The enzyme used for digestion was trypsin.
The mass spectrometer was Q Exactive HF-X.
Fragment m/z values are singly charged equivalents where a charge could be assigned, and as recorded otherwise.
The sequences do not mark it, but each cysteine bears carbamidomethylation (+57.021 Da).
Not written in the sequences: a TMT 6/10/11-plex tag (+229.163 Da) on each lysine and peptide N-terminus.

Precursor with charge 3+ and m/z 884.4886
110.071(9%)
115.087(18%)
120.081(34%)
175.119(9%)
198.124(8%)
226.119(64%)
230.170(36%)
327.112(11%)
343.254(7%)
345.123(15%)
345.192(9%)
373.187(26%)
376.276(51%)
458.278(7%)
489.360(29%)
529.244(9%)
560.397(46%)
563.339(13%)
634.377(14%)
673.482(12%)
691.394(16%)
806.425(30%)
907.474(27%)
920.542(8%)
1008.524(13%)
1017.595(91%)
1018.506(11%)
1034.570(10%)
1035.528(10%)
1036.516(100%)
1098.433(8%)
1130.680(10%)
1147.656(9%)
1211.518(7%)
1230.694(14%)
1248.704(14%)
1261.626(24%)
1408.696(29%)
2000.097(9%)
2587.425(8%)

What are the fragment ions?
F immonium: 120.081
int PQ-CO: 198.124
int PQ: 226.119
cleaved tag: 230.170
int PSC-H2O: 327.112
b1: 343.254
int PSC: 345.123
int PQF: 373.187
y1: 376.276
y2: 489.360
int PSCIA: 529.244
y3: 560.397
b3: 563.339
b4: 634.377
y4: 673.482
b5: 691.394
b6: 806.425
b7: 907.474
y6: 920.542
a8: 1008.524
y7: 1017.595
b8-H2O: 1018.506
b8: 1036.516
y8: 1130.680
b10: 1261.626
b11: 1408.696

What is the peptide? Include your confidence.
LGYAGN[Deamidated]TEPQFIIPSCIAIK [0.99]

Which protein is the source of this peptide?
Actin-related protein 3 (ACTR3, P61158), residues 19 to 38.

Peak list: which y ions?
y1, y2, y3, y4, y6, y7 and y8.